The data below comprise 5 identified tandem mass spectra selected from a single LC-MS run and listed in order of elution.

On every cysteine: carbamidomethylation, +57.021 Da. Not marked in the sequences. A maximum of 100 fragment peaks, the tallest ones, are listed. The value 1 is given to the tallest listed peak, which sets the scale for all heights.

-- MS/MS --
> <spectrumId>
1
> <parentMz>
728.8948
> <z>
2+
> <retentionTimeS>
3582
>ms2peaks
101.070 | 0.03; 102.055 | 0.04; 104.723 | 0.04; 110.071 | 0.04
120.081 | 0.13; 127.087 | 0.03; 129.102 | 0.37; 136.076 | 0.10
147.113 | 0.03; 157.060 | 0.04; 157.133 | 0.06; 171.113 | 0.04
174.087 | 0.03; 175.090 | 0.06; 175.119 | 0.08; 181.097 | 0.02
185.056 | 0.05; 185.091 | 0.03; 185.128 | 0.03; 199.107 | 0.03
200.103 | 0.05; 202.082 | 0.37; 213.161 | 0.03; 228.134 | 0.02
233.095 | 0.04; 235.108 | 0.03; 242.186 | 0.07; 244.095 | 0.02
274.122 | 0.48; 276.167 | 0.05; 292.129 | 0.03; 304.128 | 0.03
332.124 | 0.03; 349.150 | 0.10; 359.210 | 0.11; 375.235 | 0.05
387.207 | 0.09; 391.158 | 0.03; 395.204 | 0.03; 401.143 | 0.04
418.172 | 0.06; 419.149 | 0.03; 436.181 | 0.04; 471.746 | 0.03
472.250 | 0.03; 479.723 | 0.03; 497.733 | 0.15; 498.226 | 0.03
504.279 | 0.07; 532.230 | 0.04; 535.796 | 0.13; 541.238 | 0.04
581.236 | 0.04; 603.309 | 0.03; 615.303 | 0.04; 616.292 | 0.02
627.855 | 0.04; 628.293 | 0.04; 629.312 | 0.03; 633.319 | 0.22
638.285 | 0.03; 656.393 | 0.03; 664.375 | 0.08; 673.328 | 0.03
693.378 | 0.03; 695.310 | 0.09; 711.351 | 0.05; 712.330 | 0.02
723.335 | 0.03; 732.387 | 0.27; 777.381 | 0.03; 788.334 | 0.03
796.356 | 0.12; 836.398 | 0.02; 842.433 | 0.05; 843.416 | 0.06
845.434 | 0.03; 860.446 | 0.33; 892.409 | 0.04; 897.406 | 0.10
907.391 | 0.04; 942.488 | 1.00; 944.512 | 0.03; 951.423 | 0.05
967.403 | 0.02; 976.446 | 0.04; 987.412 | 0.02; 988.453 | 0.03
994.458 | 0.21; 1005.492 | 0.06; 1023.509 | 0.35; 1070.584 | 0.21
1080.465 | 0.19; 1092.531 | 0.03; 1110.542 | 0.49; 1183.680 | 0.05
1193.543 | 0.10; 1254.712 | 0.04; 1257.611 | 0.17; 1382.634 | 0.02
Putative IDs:
- AMAIKPIEAIRDE [very strong]
Backbone bonds with an ion: 7 of 12
Explained peaks: 102.055 is immonium E, 175.090 is a2, 274.122 is b3, 359.210 is a4, 387.207 is b4, 471.746 is y8 2+, 472.250 is y8 2+ isotope, 535.796 is y9 2+, 603.309 is y5, 627.855 is y11 2+, 693.378 is y12 2+, 845.434 is y7, 942.488 is y8, 1070.584 is y9, 1254.712 is y11
Another precursor seems to contribute: LASTHYYDELPTTGNEYGR [z=3] - 175.119 is y1, 185.128 is b2, 395.204 is y3, 638.285 is y5, 673.328 is b6, 695.310 is y6, 796.356 is y7, 836.398 is b7, 897.406 is y8, 951.423 is b8, 994.458 is y9, 1080.465 is b9, 1193.543 is b10

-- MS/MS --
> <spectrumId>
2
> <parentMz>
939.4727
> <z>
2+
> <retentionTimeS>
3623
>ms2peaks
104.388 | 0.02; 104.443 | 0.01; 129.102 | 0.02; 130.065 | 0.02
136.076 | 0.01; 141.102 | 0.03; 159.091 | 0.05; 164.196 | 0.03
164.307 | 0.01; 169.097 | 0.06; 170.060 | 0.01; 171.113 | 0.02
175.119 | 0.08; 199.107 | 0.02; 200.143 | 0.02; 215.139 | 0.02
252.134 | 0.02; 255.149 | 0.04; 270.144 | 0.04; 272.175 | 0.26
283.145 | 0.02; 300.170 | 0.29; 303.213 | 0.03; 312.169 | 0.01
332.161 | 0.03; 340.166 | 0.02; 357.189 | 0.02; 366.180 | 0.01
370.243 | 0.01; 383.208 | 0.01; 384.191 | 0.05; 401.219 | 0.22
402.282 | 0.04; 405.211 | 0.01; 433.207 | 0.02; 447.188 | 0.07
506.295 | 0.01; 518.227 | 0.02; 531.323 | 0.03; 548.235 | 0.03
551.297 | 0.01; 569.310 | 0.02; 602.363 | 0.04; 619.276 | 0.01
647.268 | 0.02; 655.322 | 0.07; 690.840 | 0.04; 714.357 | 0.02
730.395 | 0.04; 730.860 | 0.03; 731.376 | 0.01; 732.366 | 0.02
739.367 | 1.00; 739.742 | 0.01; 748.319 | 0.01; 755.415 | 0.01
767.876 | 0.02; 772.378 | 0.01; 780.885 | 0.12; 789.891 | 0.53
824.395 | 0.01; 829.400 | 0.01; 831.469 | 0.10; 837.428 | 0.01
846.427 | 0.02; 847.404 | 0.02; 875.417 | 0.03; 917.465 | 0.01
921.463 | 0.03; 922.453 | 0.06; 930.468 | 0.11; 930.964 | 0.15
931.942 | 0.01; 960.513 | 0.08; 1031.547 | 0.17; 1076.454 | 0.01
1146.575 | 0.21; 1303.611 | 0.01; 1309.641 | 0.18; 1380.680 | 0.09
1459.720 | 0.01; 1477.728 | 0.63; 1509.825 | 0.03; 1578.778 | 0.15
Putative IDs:
- WLTPAYDAETQAEVKR [very strong]
Backbone bonds with an ion: 14 of 15
Explained peaks: 136.076 is immonium Y, 141.102 is int. PA-CO, 159.091 is immonium W, 169.097 is int. PA, 171.113 is int. TP-CO, 175.119 is y1, 199.107 is int. TP, 215.139 is int. LT, 252.134 is int. TPA-H2O, 270.144 is int. TPA, 272.175 is a2, 300.170 is b2, 303.213 is y2, 332.161 is int. PAY, 383.208 is b3-H2O, 401.219 is b3, 402.282 is y3, 433.207 is int. TPAY, 447.188 is int. PAYD, 518.227 is int. PAYDA, 531.323 is y4, 551.297 is b5-H2O, 569.310 is b5, 602.363 is y5, 647.268 is int. PAYDAE, 655.322 is y11 2+, 690.840 is y12 2+, 714.357 is b6-H2O, 730.860 is y13-NH3 2+, 732.366 is b6, 739.367 is y13 2+, 780.885 is y14-H2O 2+, 789.891 is y14 2+, 831.469 is y7, 837.428 is y15-H2O 2+, 846.427 is y15 2+, 847.404 is b7, 930.468 is precursor-H2O 2+, 930.964 is precursor-NH3 2+, 960.513 is y8, 1031.547 is y9, 1146.575 is y10, 1309.641 is y11, 1380.680 is y12, 1459.720 is y13-H2O, 1477.728 is y13, 1578.778 is y14

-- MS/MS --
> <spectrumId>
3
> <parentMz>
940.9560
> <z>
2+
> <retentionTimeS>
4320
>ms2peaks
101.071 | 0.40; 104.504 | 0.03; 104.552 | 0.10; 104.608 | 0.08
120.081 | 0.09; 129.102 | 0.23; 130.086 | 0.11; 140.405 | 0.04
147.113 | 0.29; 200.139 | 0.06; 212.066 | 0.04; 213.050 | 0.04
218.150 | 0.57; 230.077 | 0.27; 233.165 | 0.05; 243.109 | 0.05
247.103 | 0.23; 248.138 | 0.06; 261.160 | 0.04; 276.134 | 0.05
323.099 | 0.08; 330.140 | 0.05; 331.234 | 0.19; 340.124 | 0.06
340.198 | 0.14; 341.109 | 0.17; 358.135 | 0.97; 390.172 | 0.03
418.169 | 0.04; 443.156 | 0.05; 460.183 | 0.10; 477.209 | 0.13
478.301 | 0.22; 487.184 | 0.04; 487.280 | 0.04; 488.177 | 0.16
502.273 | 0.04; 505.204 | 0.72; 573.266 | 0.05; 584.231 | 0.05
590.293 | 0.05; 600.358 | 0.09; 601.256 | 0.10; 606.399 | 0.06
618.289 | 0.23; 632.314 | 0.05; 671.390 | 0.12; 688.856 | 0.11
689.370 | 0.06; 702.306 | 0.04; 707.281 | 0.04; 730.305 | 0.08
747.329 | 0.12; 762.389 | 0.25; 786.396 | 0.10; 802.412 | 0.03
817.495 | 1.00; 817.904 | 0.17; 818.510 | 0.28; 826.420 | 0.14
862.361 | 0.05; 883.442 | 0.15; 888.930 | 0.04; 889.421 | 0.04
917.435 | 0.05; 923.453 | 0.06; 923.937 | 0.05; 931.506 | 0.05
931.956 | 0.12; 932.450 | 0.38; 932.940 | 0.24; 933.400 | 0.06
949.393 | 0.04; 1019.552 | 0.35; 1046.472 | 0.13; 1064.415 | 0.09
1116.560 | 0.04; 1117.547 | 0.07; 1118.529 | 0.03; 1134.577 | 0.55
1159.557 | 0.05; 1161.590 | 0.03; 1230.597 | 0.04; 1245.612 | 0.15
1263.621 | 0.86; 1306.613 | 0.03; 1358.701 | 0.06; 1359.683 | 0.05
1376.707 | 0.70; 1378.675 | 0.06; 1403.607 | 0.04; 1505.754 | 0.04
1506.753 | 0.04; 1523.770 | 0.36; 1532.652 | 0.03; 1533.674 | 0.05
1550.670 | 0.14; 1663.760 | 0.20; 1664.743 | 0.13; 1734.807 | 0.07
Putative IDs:
- DNQFLEDSDPNKFIAK [very strong]
Backbone bonds with an ion: 14 of 15
Explained peaks: 101.071 is immonium Q, 120.081 is immonium F, 129.102 is y1-H2O, 130.086 is y1-NH3, 147.113 is y1, 200.139 is y2-H2O, 212.066 is b2-H2O, 213.050 is b2-NH3, 218.150 is y2, 230.077 is b2, 233.165 is int. FL-CO, 243.109 is int. NQ, 248.138 is int. QF-CO, 261.160 is int. FL, 276.134 is int. QF, 330.140 is a3, 331.234 is y3, 340.124 is b3-H2O, 340.198 is int. PNK, 341.109 is b3-NH3, 358.135 is b3, 477.209 is a4, 478.301 is y4, 488.177 is b4-NH3, 505.204 is b4, 590.293 is a5, 601.256 is b5-NH3, 606.399 is y5, 618.289 is b5, 632.314 is y11 2+, 671.390 is int. PNKFIA, 688.856 is y12 2+, 702.306 is b12 2+, 730.305 is b6-NH3, 747.329 is b6, 762.389 is y13 2+, 817.495 is y7, 817.904 is y14-NH3 2+, 826.420 is y14 2+, 862.361 is b7, 883.442 is y15 2+, 931.956 is precursor-H2O 2+, 949.393 is b8, 1019.552 is y9, 1064.415 is b9, 1116.560 is y10-H2O, 1117.547 is y10-NH3, 1134.577 is y10, 1245.612 is y11-H2O, 1263.621 is y11, 1358.701 is y12-H2O, 1359.683 is y12-NH3, 1376.707 is y12, 1403.607 is b12, 1505.754 is y13-H2O, 1506.753 is y13-NH3, 1523.770 is y13, 1532.652 is b13-H2O, 1550.670 is b13, 1663.760 is b14, 1734.807 is b15

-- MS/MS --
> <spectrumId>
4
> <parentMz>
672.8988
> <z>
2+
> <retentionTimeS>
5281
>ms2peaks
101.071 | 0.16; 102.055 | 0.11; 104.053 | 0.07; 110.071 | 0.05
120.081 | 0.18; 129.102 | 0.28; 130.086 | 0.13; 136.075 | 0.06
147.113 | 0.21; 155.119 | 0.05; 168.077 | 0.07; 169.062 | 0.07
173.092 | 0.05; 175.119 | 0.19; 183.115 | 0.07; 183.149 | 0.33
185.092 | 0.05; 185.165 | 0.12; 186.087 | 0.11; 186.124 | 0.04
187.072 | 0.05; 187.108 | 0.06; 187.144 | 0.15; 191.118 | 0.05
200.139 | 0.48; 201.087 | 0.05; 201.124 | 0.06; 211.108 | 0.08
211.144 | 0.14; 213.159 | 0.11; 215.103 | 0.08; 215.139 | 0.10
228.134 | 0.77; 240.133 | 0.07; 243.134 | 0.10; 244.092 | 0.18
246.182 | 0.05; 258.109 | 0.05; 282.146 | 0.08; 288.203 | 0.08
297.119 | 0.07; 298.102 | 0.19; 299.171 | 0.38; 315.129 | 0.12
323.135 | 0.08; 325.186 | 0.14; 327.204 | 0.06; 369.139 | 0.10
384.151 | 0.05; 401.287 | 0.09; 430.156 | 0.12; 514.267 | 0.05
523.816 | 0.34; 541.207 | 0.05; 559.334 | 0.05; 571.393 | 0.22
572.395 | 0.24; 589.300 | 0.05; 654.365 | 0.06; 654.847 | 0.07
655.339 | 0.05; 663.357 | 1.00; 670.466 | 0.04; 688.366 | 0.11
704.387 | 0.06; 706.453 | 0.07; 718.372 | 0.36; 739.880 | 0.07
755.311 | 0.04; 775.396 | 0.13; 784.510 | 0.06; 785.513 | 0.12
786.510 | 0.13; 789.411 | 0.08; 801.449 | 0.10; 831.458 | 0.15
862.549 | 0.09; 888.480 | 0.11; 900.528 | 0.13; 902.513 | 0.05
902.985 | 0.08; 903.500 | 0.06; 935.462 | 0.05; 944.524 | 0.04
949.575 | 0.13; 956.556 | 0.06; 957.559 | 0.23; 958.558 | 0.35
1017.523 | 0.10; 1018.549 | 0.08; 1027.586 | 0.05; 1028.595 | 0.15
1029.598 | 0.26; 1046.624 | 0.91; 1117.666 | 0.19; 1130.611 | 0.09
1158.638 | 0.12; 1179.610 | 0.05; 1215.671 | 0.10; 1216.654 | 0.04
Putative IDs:
- NLAPSGVTFVIVK [very strong]
Backbone bonds with an ion: 6 of 12
Explained peaks: 120.081 is immonium F, 129.102 is y1-H2O, 130.086 is y1-NH3, 147.113 is y1, 200.139 is a2, 211.108 is b2-NH3, 228.134 is b2, 246.182 is y2, 282.146 is b3-NH3, 299.171 is b3, 523.816 is y10 2+, 559.334 is y11 2+, 589.300 is int. PSGVTF, 706.453 is y6, 949.575 is y9, 1029.598 is y10-NH3, 1046.624 is y10, 1117.666 is y11

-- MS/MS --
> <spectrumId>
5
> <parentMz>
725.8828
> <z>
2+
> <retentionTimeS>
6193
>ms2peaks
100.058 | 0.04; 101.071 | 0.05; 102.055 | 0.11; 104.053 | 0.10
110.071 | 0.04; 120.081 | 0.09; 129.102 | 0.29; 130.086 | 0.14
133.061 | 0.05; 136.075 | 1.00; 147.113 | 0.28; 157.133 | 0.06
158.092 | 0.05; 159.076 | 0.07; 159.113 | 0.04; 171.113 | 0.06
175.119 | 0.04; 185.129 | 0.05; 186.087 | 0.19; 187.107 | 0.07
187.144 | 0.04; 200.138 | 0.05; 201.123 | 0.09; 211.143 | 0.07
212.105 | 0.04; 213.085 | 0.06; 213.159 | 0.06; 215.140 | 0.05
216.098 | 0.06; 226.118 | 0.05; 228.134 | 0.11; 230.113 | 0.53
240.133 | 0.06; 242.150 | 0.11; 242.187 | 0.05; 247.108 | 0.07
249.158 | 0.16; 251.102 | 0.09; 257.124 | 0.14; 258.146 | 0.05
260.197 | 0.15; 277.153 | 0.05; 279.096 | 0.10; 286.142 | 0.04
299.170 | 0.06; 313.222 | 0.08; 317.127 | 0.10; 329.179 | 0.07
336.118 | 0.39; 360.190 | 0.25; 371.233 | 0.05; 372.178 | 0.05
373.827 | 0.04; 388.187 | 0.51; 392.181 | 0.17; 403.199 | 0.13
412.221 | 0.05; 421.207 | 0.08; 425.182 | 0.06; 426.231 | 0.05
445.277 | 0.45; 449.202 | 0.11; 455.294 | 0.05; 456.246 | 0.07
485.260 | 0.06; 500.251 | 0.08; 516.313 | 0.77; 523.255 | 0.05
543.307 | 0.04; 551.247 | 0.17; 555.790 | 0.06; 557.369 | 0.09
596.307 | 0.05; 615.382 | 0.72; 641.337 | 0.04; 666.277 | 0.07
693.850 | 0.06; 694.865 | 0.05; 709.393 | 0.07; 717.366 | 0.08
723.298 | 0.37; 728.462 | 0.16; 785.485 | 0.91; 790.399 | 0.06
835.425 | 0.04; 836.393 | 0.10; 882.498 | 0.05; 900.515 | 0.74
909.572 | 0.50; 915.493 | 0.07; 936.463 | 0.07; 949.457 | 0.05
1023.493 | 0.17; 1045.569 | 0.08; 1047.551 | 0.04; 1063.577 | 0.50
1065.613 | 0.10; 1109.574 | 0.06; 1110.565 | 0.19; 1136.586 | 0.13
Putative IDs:
- (pyro)-QYIYDGLVAGQIK [very strong]
Backbone bonds with an ion: 9 of 12
Explained peaks: 101.071 is immonium Q, 129.102 is y1-H2O, 130.086 is y1-NH3, 136.075 is immonium Y, 147.113 is y1, 158.092 is int. GQ-CO, 171.113 is int. GL, 186.087 is int. GQ, 213.159 is int. LV, 228.134 is int. VAG, 242.150 is int. QI, 242.187 is y2-H2O, 247.108 is a2, 249.158 is int. YI-CO, 251.102 is int. YD-CO, 257.124 is int. AGQ, 260.197 is y2, 277.153 is int. YI, 279.096 is int. YD, 286.142 is int. DGL, 299.170 is int. GQI, 336.118 is int. YDG, 360.190 is a3, 371.233 is y3-NH3, 388.187 is b3, 392.181 is int. IYD, 445.277 is y4, 449.202 is int. IYDG, 516.313 is y5, 523.255 is a4, 551.247 is b4, 615.382 is y6, 666.277 is b5, 717.366 is precursor-NH3 2+, 723.298 is b6, 728.462 is y7, 785.485 is y8, 882.498 is y9-H2O, 900.515 is y9, 1045.569 is y10-H2O, 1063.577 is y10

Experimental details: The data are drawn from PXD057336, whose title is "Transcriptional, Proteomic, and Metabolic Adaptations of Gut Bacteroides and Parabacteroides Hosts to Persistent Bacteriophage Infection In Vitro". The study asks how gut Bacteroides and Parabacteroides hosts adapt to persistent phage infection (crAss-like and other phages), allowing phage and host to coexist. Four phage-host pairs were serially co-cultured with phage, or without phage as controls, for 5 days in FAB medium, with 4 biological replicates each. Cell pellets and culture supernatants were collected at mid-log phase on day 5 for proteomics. Protein cleavage by trypsin. Fragment spectra were generated by HCD and measured on Orbitrap Exploris 480.